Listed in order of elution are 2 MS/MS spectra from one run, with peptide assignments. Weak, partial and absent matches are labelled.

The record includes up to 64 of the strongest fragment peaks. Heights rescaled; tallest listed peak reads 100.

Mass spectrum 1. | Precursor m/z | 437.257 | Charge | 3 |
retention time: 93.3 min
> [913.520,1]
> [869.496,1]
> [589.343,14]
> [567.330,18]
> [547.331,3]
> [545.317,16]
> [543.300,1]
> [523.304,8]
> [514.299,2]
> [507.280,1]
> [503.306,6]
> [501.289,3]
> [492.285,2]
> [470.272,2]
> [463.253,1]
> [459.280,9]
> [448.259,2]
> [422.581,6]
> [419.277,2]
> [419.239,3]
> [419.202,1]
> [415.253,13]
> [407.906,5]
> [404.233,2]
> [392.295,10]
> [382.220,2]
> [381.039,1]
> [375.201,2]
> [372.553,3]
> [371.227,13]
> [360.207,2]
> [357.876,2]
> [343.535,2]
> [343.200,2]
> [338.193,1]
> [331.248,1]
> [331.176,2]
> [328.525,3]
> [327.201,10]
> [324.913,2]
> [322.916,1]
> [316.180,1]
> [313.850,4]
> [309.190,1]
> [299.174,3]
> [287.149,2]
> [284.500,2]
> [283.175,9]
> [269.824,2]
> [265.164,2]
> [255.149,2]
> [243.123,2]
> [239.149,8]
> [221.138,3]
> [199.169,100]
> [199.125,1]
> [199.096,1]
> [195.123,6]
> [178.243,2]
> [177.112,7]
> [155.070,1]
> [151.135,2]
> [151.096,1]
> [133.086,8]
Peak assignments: none made
First choice: unidentified

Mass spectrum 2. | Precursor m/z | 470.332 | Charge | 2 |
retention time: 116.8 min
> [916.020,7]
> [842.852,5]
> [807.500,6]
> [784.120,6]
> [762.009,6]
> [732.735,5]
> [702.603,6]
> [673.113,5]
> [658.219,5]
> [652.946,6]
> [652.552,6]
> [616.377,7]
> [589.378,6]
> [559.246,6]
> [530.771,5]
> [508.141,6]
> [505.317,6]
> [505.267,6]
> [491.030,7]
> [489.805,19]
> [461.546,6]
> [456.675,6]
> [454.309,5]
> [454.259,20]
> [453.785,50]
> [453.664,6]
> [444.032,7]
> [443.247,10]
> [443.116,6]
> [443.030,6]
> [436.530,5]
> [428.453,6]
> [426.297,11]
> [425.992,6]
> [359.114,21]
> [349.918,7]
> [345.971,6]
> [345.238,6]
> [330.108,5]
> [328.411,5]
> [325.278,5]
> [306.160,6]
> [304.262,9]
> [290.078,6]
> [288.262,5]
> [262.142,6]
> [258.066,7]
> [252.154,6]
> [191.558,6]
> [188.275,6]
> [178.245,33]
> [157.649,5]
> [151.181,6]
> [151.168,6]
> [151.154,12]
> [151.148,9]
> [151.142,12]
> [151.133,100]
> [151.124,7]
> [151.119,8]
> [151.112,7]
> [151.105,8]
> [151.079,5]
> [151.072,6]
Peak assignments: none made
First choice: none found

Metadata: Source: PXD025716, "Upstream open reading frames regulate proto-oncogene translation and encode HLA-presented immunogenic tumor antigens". Species of origin: Homo sapiens. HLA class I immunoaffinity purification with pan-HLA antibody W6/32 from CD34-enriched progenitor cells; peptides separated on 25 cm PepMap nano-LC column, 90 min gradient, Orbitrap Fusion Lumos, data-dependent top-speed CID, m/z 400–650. Sample conditions: material: CD34-enriched hematopoietic progenitor cells from mobilized blood; clinical group: benign (no hematological malignancy); extract: HLA class I peptides (W6/32 immunoaffinity); method: nano-LC-MS/MS, Orbitrap Fusion Lumos, CID, positive. Digestion enzyme: none used. The spectra were recorded with CID fragmentation.